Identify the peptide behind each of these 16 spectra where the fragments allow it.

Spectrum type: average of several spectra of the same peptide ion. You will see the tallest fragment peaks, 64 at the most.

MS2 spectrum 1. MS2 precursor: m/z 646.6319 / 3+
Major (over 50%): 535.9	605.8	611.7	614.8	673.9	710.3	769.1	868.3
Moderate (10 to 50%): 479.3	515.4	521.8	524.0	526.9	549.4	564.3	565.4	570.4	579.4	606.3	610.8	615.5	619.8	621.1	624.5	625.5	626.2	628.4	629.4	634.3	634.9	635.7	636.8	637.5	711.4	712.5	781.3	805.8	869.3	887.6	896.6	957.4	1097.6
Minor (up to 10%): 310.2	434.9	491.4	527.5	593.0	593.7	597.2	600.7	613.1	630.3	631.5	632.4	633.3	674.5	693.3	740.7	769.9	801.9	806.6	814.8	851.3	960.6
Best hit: C[Carbamidomethyl]LHVGDQFLSAGNNDYK - 99%
Elemental formula: C83H124N24O28S | Backbone bonds with an ion: 6 of 16
What each peak is: y2 at 310.2 | y8^2+ at 434.9 | b8^2+ at 479.3 | y9^2+ at 491.4 | b9-H2O^2+ at 526.9 | b9^2+ at 535.9 | b10-H2O^2+ at 570.4 | b10^2+ at 579.4 | b11-H2O^2+ at 605.8 | b11^2+ at 614.8 | b12-H2O^2+ at 634.3 | y6-NH3 at 693.3 | y6 at 710.3 | y6 13C at 711.4 | y7 at 781.3 | b15^2+ at 814.8 | y8 at 868.3 | y8 13C at 869.3 | b16^2+ at 896.6 | b8 at 957.4

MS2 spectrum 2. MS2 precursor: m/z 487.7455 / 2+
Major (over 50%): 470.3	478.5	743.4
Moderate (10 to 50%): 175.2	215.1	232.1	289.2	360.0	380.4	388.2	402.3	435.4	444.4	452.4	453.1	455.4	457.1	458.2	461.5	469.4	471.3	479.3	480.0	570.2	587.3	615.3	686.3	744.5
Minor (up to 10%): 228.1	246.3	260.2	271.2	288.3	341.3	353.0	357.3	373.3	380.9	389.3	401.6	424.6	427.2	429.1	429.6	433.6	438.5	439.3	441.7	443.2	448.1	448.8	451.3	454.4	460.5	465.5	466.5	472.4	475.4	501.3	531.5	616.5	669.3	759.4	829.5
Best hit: AC[Carbamidomethyl]GANIVNR - 99%
Elemental formula: C38H67N15O13S | Backbone bonds with an ion: 6 of 8
What each peak is: y1 at 175.2 | b2 at 232.1 | b3-H2O or y2-H2O at 271.2 | y2 or b3 at 289.2 | b4 at 360.0 | y3 at 388.2 | y3 13C at 389.3 | y8^2+ at 452.4 | b5-NH3 at 457.1 | p-H2O^2+ at 478.5 | y4 at 501.3 | b6-NH3 at 570.2 | b6 at 587.3 | y5 at 615.3 | y6 or b7 at 686.3 | y7 at 743.4 | y7 13C at 744.5

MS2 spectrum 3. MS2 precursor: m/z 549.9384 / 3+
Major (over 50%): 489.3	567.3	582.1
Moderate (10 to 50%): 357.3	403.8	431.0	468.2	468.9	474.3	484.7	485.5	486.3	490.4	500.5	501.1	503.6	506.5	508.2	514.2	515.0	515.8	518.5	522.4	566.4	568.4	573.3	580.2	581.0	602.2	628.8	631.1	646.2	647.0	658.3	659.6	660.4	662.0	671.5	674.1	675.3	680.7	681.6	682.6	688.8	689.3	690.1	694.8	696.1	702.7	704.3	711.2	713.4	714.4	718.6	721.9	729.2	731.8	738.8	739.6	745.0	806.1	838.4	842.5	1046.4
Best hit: ADVAENIEM[Oxidation]GINSIR - 99%
Elemental formula: C67H114N20O26S | Backbone bonds with an ion: 7 of 14
What each peak is: y7^2+ at 403.8 | y8^2+ at 468.2 | b5 at 486.3 | y4 at 489.3 | y4 13C at 490.4 | b11^2+ at 580.2 | y10^2+ at 582.1 | y6 at 659.6 | y6 13C at 660.4 | b13^2+ at 680.7 | b7 at 713.4 | b7 13C at 714.4 | b8 at 842.5 | b10 at 1046.4

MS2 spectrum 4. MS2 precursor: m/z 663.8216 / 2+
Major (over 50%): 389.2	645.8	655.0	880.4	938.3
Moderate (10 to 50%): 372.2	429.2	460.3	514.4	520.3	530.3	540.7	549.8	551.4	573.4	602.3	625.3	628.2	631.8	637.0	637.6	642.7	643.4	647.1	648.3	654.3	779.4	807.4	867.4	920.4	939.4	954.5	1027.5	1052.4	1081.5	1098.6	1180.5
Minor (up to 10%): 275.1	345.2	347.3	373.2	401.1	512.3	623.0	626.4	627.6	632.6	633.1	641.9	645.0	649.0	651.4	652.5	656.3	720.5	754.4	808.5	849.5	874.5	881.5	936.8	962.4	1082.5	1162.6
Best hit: GSDIFSM[Oxidation]LANQK - 99%
Elemental formula: C56H91N15O20S | Backbone bonds with an ion: 8 of 11
What each peak is: y2 at 275.1 | a4 at 345.2 | y3-NH3 at 372.2 | y3 at 389.2 | y4 at 460.3 | b5 at 520.3 | y5 at 573.4 | p-H2O^2+ at 655.0 | y6 at 720.5 | b7 at 754.4 | y7 at 807.4 | y7 13C at 808.5 | b8-H2O at 849.5 | b8 at 867.4 | b9-H2O at 920.4 | b9 at 938.3 | b9 13C at 939.4 | y8 at 954.5 | b10 at 1052.4 | b11-H2O at 1162.6 | b11 at 1180.5

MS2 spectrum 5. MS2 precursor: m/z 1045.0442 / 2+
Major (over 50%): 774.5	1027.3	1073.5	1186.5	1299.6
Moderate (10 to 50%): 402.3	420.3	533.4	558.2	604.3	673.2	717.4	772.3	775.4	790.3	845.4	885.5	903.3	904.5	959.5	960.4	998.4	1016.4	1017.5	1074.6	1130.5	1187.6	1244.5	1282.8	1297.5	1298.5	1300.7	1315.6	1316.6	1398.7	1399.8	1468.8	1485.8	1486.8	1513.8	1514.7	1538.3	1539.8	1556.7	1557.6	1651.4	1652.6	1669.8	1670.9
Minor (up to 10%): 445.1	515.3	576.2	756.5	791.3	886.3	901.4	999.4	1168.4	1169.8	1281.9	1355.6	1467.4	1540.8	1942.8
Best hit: EFADIDVLINNAGLALGTDK - 99%
Elemental formula: C92H149N23O32 | Backbone bonds with an ion: 13 of 19
What each peak is: y4 at 420.3 | b4-H2O at 445.1 | y5-H2O at 515.3 | y5 at 533.4 | b5-H2O at 558.2 | b5 at 576.2 | y6 at 604.3 | b6-H2O at 673.2 | y7 at 717.4 | y8-H2O at 756.5 | b7-H2O at 772.3 | y8 at 774.5 | y8 13C at 775.4 | b7 at 790.3 | b7 13C at 791.3 | y9 at 845.4 | b8-H2O at 885.5 | b8 at 903.3 | y10 at 959.5 | y10 13C at 960.4 | b9-H2O at 998.4 | b9-H2O 13C at 999.4 | b9 at 1016.4 | b9 13C at 1017.5 | y11 at 1073.5 | y11 13C at 1074.6 | b10 at 1130.5 | y12-H2O at 1168.4 | y12 at 1186.5 | y12 13C at 1187.6 | b11 at 1244.5 | b12-H2O at 1297.5 | b12-NH3 at 1298.5 | y13 at 1299.6 | y13 13C at 1300.7 | b12 at 1315.6 | b12 13C at 1316.6 | b13-NH3 at 1355.6 | y14 at 1398.7 | y14 13C at 1399.8 | b14 at 1485.8 | b14 13C at 1486.8 | y15 at 1513.8 | y15 13C at 1514.7 | b15-NH3 at 1539.8 | b15-NH3 13C at 1540.8 | b15 at 1556.7 | b15 13C at 1557.6 | b16 at 1669.8 | b16 13C at 1670.9 | b19 at 1942.8

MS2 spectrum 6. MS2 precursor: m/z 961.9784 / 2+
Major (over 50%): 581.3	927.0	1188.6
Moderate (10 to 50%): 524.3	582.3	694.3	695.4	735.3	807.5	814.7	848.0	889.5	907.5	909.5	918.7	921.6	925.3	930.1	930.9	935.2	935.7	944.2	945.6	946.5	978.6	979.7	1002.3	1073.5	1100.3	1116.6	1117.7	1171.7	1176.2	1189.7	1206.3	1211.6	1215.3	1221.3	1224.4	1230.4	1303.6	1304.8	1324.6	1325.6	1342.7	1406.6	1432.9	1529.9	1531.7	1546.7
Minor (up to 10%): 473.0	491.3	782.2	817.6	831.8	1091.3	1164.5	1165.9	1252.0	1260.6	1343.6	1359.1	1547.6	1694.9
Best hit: EVYVEDPLGNLIGFSDR - 99%
Elemental formula: C86H131N21O29 | Backbone bonds with an ion: 12 of 16
What each peak is: b4 at 491.3 | y4 at 524.3 | y5 at 581.3 | y5 13C at 582.3 | y6 at 694.3 | y6 13C at 695.4 | b6 at 735.3 | y7 at 807.5 | y15^2+ at 848.0 | b8 at 945.6 | b8 13C at 946.5 | y9 at 978.6 | y9 13C at 979.7 | b9 at 1002.3 | y10-H2O at 1073.5 | b10 at 1116.6 | y11 at 1188.6 | y11 13C at 1189.7 | b11-H2O at 1211.6 | y12 at 1303.6 | b12-H2O at 1324.6 | b12-NH3 at 1325.6 | b12 at 1342.7 | b12 13C at 1343.6 | y14 at 1531.7 | b14 at 1546.7 | b14 13C at 1547.6 | y15 at 1694.9

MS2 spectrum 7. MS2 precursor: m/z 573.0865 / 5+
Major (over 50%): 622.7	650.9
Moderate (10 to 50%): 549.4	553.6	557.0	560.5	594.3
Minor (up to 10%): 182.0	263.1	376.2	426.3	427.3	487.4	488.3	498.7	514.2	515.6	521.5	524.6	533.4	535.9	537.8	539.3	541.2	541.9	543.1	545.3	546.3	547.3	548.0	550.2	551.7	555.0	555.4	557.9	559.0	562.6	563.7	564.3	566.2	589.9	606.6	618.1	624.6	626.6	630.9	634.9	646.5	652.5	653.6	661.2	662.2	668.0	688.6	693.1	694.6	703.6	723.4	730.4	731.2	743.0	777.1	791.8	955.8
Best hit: DM[Oxidation]LLM[Oxidation]SHLQDSVHAADIATQILHNR - 99%
Elemental formula: C120H197N37O40S2 | Backbone bonds with an ion: 6 of 24
What each peak is: b2 at 263.1 | b3 at 376.2 | y3 at 426.3 | y9^2+ at 533.4 | y4 at 539.3 | y15^3+ at 549.4

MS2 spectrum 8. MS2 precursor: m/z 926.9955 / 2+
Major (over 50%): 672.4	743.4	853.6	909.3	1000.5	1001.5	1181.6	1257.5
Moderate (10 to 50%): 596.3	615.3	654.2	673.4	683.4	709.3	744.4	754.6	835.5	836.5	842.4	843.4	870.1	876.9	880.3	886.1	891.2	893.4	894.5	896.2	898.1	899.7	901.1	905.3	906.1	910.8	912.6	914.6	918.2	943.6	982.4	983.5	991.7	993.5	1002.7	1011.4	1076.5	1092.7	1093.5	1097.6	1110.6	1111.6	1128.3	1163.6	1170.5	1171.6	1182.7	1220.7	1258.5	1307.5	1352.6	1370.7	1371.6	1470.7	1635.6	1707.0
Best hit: GVVNIISGLGTVAGSYM[Oxidation]AK - 99%
Elemental formula: C81H137N21O26S | Backbone bonds with an ion: 10 of 18
What each peak is: b6 at 596.3 | y5 at 615.3 | y6 at 672.4 | y6 13C at 673.4 | b7 at 683.4 | y7 at 743.4 | y7 13C at 744.4 | b9-H2O at 835.5 | y8 at 842.4 | b9 at 853.6 | b10-NH3 at 893.4 | p-H2O^2+ at 918.2 | y9 at 943.6 | y10-H2O at 982.4 | y10-H2O 13C at 983.5 | b11-H2O at 993.5 | y10 at 1000.5 | y10 13C at 1001.5 | b11 at 1011.4 | b12-H2O at 1092.7 | b12-H2O 13C at 1093.5 | b12 at 1110.6 | b12 13C at 1111.6 | b13-H2O at 1163.6 | y12 at 1170.5 | y12 13C at 1171.6 | b13 at 1181.6 | b13 13C at 1182.7 | b14-H2O at 1220.7 | y13 at 1257.5 | y13 13C at 1258.5 | y14-H2O at 1352.6 | y14 at 1370.7 | y14 13C at 1371.6 | b16-H2O at 1470.7 | b18 at 1707.0

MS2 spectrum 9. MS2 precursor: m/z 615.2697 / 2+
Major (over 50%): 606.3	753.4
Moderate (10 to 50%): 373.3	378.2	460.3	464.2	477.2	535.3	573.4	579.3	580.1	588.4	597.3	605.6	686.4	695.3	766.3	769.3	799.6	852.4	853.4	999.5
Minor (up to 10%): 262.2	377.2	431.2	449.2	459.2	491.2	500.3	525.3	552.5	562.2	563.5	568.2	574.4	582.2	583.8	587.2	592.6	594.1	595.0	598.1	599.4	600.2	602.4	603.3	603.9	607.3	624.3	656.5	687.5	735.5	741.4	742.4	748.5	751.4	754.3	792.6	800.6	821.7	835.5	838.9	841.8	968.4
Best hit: DDFVFAASDDK - 99%
Elemental formula: C54H76N12O21 | Backbone bonds with an ion: 8 of 10
What each peak is: y2 at 262.2 | y3 at 377.2 | b3 at 378.2 | a4 at 449.2 | b4-H2O at 459.2 | y4 at 464.2 | b4 at 477.2 | y9^2+ at 500.3 | y5 at 535.3 | b5 at 624.3 | b6 at 695.3 | y7 at 753.4 | y7 13C at 754.3 | b7 at 766.3 | y8 at 852.4 | b8 at 853.4 | b9 at 968.4 | y9 at 999.5

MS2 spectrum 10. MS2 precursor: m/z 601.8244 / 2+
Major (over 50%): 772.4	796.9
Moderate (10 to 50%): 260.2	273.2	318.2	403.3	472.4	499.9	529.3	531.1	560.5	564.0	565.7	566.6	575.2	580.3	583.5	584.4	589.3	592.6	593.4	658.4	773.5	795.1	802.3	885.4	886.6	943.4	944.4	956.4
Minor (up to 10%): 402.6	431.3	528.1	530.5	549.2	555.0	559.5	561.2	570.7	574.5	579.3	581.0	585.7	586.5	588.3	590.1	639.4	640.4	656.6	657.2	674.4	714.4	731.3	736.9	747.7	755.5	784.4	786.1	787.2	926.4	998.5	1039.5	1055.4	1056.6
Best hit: FGLINEGPDLK - 99%
Elemental formula: C55H87N13O17 | Backbone bonds with an ion: 8 of 10
What each peak is: y2 at 260.2 | b3 at 318.2 | a4 at 403.3 | b4 at 431.3 | y4 at 472.4 | y9^2+ at 499.9 | y5 at 529.3 | y6 at 658.4 | b6 at 674.4 | b7-NH3 at 714.4 | b7 at 731.3 | y7 at 772.4 | y7 13C at 773.5 | y8 at 885.4 | y8 13C at 886.6 | b9-NH3 at 926.4 | b9 at 943.4 | b9 13C at 944.4 | y9 at 998.5 | b10-NH3 at 1039.5 | b10 at 1056.6

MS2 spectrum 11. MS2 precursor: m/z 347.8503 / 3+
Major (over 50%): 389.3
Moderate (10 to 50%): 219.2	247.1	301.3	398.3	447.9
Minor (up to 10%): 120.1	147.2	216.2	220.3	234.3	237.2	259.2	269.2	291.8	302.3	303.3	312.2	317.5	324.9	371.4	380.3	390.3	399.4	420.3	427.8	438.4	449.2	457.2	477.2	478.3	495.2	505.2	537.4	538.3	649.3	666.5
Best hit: FVEEVHPGK - 99%
Elemental formula: C48H72N12O14 | Backbone bonds with an ion: 5 of 8
What each peak is: a2 at 219.2 | b2 at 247.1 | y5^2+ at 269.2 | y3 at 301.3 | y6-H2O^2+ at 324.9 | b6^2+ at 371.4 | y7-H2O^2+ at 389.3 | y7^2+ at 398.3 | y4 at 438.4 | y8^2+ at 447.9

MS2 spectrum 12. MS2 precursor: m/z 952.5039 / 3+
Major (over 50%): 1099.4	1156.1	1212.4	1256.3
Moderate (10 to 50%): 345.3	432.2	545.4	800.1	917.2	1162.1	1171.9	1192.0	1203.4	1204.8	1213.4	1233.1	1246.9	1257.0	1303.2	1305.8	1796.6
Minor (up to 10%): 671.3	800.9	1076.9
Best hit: FISVVGTSEANQSALM[Oxidation]QLYAALISLGR - 60%
What each peak is: y3 at 345.3 | y4 at 432.2 | y5 at 545.4 | b21^2+ at 1099.4 | y11 at 1204.8 | b23^2+ at 1212.4 | b24^2+ at 1256.3

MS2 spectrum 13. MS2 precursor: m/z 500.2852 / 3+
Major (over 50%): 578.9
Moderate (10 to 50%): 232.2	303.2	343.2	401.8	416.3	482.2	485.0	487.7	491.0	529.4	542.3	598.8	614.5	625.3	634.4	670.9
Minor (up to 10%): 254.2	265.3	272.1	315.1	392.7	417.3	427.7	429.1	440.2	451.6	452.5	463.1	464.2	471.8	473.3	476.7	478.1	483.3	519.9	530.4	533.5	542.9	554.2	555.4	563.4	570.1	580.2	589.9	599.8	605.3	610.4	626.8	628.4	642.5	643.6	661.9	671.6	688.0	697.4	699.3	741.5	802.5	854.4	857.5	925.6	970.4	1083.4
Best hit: ASLAPGTVC[Carbamidomethyl]ILLAGR - 99%
Elemental formula: C65H115N19O19S | Backbone bonds with an ion: 11 of 14
What each peak is: y2 at 232.2 | b3-H2O at 254.2 | y3 at 303.2 | b4 at 343.2 | y7^2+ at 401.8 | y4 at 416.3 | y4 13C at 417.3 | b5 at 440.2 | y8^2+ at 451.6 | y5 at 529.4 | b11^2+ at 542.3 | y11-H2O^2+ at 570.1 | y11^2+ at 578.9 | b12-H2O^2+ at 589.9 | b12^2+ at 598.8 | y12^2+ at 614.5 | b13-H2O^2+ or y6-NH3 at 625.3 | b13^2+ at 634.4 | y6 at 642.5 | y6 13C at 643.6 | y13^2+ at 670.9 | b8 at 697.4 | y7 at 802.5 | b9 at 857.5 | b10 at 970.4

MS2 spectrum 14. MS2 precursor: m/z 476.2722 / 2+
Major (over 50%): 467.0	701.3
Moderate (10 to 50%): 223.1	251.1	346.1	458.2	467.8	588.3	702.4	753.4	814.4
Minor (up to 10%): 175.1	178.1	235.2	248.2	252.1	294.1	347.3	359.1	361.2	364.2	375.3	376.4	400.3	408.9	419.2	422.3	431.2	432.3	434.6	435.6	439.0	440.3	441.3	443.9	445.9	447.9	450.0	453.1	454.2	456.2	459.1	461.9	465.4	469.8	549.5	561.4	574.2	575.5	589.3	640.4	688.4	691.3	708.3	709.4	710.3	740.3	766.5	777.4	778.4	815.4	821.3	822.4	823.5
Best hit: HILLNADR - 98%
Elemental formula: C41H70N14O12 | Backbone bonds with an ion: 5 of 7
What each peak is: y1 at 175.1 | a2 at 223.1 | b2 at 251.1 | b3-H2O at 346.1 | y3 at 361.2 | b3 at 364.2 | y4-NH3 at 458.2 | y4-NH3 13C at 459.1 | p-H2O^2+ at 467.0 | y5 at 588.3 | y5 13C at 589.3 | y6 at 701.3 | y6 13C at 702.4 | b7 at 777.4 | b7 13C at 778.4 | y7 at 814.4 | y7 13C at 815.4

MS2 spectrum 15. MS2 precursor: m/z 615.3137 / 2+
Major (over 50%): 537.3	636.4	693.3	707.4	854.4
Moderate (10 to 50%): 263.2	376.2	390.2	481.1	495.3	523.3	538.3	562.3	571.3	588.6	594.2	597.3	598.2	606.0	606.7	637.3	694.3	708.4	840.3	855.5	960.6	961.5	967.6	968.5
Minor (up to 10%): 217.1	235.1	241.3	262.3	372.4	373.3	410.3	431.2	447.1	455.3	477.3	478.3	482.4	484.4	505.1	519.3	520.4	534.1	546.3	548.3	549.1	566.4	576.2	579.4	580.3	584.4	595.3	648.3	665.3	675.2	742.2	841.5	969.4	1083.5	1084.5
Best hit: FDIFAVFQDK - 99%
Elemental formula: C60H84N12O16 | Backbone bonds with an ion: 8 of 9
What each peak is: a2 at 235.1 | y2 at 262.3 | b2 at 263.2 | y3-NH3 at 373.3 | b3 at 376.2 | y3 at 390.2 | y8^2+ at 484.4 | a4 at 495.3 | y4-H2O at 519.3 | b4 at 523.3 | y4 at 537.3 | y4 13C at 538.3 | b5-H2O at 576.2 | b5 at 594.2 | b5 13C at 595.3 | y5 at 636.4 | y5 13C at 637.3 | b6 at 693.3 | b6 13C at 694.3 | y6 at 707.4 | y6 13C at 708.4 | b7 at 840.3 | y7 at 854.4 | y7 13C at 855.5 | y8 at 967.6 | b9 at 1083.5 | b9 13C at 1084.5

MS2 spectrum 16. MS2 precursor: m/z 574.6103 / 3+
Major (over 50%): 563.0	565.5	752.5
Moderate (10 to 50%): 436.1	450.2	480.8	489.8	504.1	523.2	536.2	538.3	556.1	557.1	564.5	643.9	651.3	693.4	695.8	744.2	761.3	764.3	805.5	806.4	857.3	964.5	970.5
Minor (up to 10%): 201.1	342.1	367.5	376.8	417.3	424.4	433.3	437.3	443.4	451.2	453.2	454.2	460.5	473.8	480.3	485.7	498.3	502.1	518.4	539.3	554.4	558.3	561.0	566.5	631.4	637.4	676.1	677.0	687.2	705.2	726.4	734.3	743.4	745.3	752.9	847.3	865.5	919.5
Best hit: AEIEDWLLTQSC[Carbamidomethyl]TR - 99%
Elemental formula: C73H116N20O26S | Backbone bonds with an ion: 7 of 13
What each peak is: b2 at 201.1 | y6^2+ at 376.8 | y7^2+ at 433.3 | y3 at 436.1 | y3 13C at 437.3 | y8-H2O^2+ at 480.8 | b8^2+ at 485.7 | y8^2+ at 489.8 | y4 at 523.2 | b9^2+ at 536.2 | y10-H2O^2+ at 631.4 | b11^2+ at 643.9 | y5 at 651.3 | y11-H2O^2+ at 695.8 | y6-H2O at 734.3 | b6 at 744.2 | b6 13C at 745.3 | y6 at 752.5 | y12^2+ at 761.3 | b7 at 857.3 | y7 at 865.5 | b8 at 970.5

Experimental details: Species of origin: Schizosaccharomyces pombe. Fragmentation technique: CID. Fragment m/z values are accurate only to about 0.5.